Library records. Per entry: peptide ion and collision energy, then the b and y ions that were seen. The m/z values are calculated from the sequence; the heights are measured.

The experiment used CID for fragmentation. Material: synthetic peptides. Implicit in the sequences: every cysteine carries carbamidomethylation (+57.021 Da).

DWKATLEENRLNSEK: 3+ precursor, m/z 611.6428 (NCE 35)
302.114: 5 "b2"; 430.733: 20 "y7²⁺"; 495.254: 7 "y8²⁺"; 501.246: 5 "b4"; 559.775: 4 "y9²⁺"; 590.314: 4 "y5"; 602.293: 5 "b5"; 666.841: 38 "y11²⁺"
702.360: 87 "y12²⁺"; 766.407: 100 "y13²⁺"; 843.908: 5 "b14²⁺"; 844.420: 7 "b7"; 973.463: 2 "b8"

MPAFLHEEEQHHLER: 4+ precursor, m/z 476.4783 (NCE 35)
535.259: 1 "y12³⁺"; 558.938: 3 "y13³⁺"; 591.289: 100 "y14³⁺"; 603.779: 2 "y9²⁺"; 672.308: 1 "y10²⁺"; 802.384: 1 "y12²⁺"

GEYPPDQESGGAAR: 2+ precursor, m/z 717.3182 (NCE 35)
518.268: 1 "y6"; 542.755: 100 "y11²⁺"; 624.286: 19 "y12²⁺"; 647.311: 2 "y7"; 775.369: 2 "y8"; 987.449: 3 "y10"; 1084.502: 7 "y11"

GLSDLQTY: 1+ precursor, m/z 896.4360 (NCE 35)
373.172: 9 "b4"; 411.187: 23 "y3"; 486.256: 31 "b5"; 524.271: 7 "y4"; 614.314: 74 "b6"; 639.298: 6 "y5"; 715.362: 100 "b7"; 726.330: 12 "y6"

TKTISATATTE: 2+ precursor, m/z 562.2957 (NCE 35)
230.150: 21 "b2"; 249.108: 62 "y2"; 301.679: 1 "b6²⁺"; 331.198: 9 "b3"; 350.156: 28 "y3"; 421.193: 38 "y4"; 438.245: 6 "b9²⁺"; 444.282: 82 "b4"
488.769: 13 "b10²⁺"; 511.772: 4 "y10²⁺"; 522.241: 97 "y5"; 531.314: 59 "b5"; 593.278: 30 "y6"; 602.351: 100 "b6"; 680.310: 95 "y7"; 703.398: 81 "b7"
774.436: 63 "b8"; 793.394: 11 "y8"; 875.483: 88 "b9"; 894.441: 40 "y9"; 976.531: 51 "b10"

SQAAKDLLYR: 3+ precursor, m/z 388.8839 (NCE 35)
175.119: 4 "y1"; 216.098: 19 "b2"; 226.137: 2 "y3²⁺"; 287.135: 3 "b3"; 301.151: 2 "b6²⁺"; 338.182: 14 "y2"; 340.192: 3 "y5²⁺"; 358.172: 8 "b4"
404.240: 5 "y6²⁺"; 414.235: 2 "b8²⁺"; 439.758: 9 "y7²⁺"; 451.266: 14 "y3"; 475.277: 100 "y8²⁺"; 486.267: 1 "b5"; 539.306: 2 "y9²⁺"; 564.350: 2 "y4"
601.294: 2 "b6"; 679.377: 1 "y5"; 714.378: 2 "b7"

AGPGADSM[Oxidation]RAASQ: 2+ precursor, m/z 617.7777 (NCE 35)
226.119: 2 "b3"; 234.108: 9 "y2"; 283.140: 2 "b4"; 305.146: 2 "y3"; 354.177: 9 "b5"; 376.183: 1 "y4"; 469.204: 9 "b6"; 476.711: 1 "y9²⁺"
501.227: 6 "b11²⁺"; 505.222: 2 "y10²⁺"; 532.284: 9 "y5"; 544.743: 31 "b12²⁺"; 553.748: 100 "y11²⁺"; 556.236: 3 "b7"; 582.259: 12 "y12²⁺"; 679.319: 2 "y6"
766.351: 22 "y7"; 859.373: 2 "b9"; 881.378: 20 "y8"; 930.410: 6 "b10"; 952.415: 3 "y9"; 1001.447: 38 "b11"; 1009.437: 4 "y10"; 1088.479: 18 "b12"

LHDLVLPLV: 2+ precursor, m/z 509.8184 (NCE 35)
231.170: 3 "y2"; 328.223: 85 "y3"; 394.737: 30 "b7²⁺"; 441.307: 31 "y4"; 451.279: 45 "b8²⁺"; 479.261: 1 "b4"; 578.330: 32 "b5"; 691.414: 100 "b6"
788.466: 4 "b7"; 901.551: 13 "b8"